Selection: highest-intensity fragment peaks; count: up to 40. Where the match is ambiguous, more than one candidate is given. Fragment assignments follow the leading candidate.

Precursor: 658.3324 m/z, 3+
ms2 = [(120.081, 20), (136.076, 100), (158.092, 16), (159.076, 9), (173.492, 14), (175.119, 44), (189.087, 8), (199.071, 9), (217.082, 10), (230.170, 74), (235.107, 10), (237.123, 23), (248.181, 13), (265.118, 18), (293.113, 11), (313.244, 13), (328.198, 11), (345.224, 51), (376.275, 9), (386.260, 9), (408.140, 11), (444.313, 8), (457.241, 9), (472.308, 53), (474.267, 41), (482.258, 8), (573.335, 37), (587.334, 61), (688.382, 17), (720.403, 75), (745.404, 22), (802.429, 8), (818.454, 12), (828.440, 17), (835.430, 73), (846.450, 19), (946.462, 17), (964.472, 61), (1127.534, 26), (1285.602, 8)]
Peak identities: 120.081 [immonium F] | 136.076 [immonium Y] | 158.092 [y1-NH3] | 159.076 [internal TG] | 175.119 [y1] | 189.087 [internal DT-CO] | 199.071 [internal DT-H2O] | 217.082 [internal DT] | 230.170 [whole tag] | 237.123 [internal TY-CO] | 265.118 [internal TY] | 293.113 [internal YE] | 328.198 [y3-NH3] | 345.224 [y3] | 408.140 [internal YED] | 444.313 [a2] | 457.241 [y4-NH3] | 472.308 [b2] | 474.267 [y4] | 573.335 [y5] | 587.334 [b3] | 688.382 [b4] | 720.403 [y6] | 745.404 [b5] | 818.454 [a6] | 828.440 [b6-H2O] | 835.430 [y7] | 846.450 [b6] | 946.462 [y8-H2O] | 964.472 [y8] | 1127.534 [y9] | 1285.602 [y11]
First choice: NK[TMT6plex]DTGTYEDFVEGLR (99%)
Mods: a TMT 6/10/11-plex tag on K2 | Elemental formula: C83[13C]4H134N21[15N]O30 | Precursor mass error: +0.7 ppm | Intensity explained: 92% | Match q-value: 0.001 | Order not shown by the fragments: N1-K2, G13-L14

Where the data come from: Derived from Sus scrofa domesticus. Sample details: strain: Large White; material: myocardial tissue. Digested with trypsin. Peptides were fragmented with HCD and the spectra were recorded on Orbitrap Fusion.